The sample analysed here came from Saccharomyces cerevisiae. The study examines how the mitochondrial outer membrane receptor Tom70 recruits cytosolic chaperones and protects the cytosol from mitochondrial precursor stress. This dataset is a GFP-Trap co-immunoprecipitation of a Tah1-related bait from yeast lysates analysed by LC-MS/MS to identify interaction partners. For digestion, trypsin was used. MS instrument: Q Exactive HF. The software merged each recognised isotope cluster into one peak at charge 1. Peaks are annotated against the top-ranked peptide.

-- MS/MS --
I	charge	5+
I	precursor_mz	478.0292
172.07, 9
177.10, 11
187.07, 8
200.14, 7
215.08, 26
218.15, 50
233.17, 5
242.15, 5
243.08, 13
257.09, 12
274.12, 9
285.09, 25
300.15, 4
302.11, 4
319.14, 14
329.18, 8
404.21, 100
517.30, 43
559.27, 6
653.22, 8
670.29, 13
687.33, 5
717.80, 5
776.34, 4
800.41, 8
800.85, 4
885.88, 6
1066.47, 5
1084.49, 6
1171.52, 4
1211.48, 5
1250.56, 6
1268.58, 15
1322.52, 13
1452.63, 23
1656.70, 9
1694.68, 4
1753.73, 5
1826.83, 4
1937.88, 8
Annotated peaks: nothing assigned
Interpretation: no reliable match